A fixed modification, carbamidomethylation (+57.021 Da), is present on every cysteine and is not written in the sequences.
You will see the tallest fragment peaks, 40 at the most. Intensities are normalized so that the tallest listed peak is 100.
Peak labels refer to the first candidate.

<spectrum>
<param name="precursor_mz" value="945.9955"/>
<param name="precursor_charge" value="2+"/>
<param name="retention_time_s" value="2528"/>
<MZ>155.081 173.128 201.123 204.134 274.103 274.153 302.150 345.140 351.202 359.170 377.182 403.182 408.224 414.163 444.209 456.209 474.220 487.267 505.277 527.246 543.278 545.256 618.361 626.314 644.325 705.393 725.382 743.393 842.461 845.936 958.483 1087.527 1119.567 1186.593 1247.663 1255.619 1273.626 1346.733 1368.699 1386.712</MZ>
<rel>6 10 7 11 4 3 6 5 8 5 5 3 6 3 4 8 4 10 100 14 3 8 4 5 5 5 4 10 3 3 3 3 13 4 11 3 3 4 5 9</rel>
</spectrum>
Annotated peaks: 155.081 internal PG; 173.128 a2; 201.123 b2; 204.134 y2; 274.103 internal SDA; 302.150 internal PGF; 345.140 internal SDAA; 351.202 y3; 359.170 internal PGFG; 403.182 b4; 408.224 y4; 444.209 internal KGEE; 456.209 b5-H2O; 474.220 b5; 505.277 y5; 527.246 b6-H2O; 545.256 b6; 618.361 y6; 626.314 b7-H2O; 644.325 b7; 705.393 y7; 845.936 y17++; 958.483 b10; 1087.527 b11; 1119.567 y11; 1186.593 b12; 1247.663 y12; 1255.619 b13-H2O; 1273.626 b13; 1346.733 y13; 1368.699 b14-H2O; 1386.712 b14
Candidate sequences: {"SISDAAVKGEEVSIPGFGK": "high, 99%"}
Mods: none
Molecular formula: C83H135N21O29
Calculated monoisotopic mass: 1889.9735 Da
Intensity explained: 88%
Bonds covered: 14 of 18
Residues the ladder does not order: S1-I2, S3-D4, G9-E10, G18-K19

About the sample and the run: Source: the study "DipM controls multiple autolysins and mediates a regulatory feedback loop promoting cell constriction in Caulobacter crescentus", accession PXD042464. Sample species: Caulobacter vibrioides. Experimental condition: strain: NA1000 derivative; material: cells; extract: anti-FLAG co-immunoprecipitation after formaldehyde crosslinking. Enzymatic digestion was performed using trypsin. MS2 spectra: HCD, acquired on Q Exactive Plus.